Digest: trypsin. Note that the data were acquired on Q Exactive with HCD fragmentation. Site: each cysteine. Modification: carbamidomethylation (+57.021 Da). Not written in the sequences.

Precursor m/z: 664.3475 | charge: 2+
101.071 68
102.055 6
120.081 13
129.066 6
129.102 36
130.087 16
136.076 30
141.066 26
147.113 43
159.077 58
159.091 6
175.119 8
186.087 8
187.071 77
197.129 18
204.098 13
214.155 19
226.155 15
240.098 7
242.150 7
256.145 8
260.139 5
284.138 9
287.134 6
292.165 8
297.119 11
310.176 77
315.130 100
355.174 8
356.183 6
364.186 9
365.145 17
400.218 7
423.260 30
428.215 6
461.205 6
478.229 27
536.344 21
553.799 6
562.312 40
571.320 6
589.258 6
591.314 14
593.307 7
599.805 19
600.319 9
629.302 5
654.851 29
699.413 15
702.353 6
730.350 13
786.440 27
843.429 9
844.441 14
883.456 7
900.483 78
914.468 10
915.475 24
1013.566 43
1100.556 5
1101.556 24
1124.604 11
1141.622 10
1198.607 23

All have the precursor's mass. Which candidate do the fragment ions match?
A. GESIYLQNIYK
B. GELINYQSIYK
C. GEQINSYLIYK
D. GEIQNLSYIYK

Answer: C
Matched b and y ions: 6 for A, 7 for B, 13 for C and 9 for D.

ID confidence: confident
Peaks accounted for: 315.130 b3 | 900.483 y7 | 310.176 y2 | 187.071 b2 | 101.071 immonium Q | 159.077 a2 | 147.113 y1 | 1013.566 y8 | 562.312 y9-18^2 | 129.102 y1-18 | 423.260 y3 | 136.076 immonium Y | 478.229 int(INSY) | 786.440 y6 | 536.344 y4 | 214.155 int(QI-28) | 365.145 int(NSY) | 130.087 y1-17 | 699.413 y5 | 297.119 b3-18 | 1124.604 y9-17 | 1141.622 y9 | 364.186 int(SYL) | 292.165 y2-18 | 400.218 a4 | 242.150 int(QI) | 883.456 y7-17 | 102.055 immonium E | 428.215 b4 | 287.134 a3 | 571.320 y9^2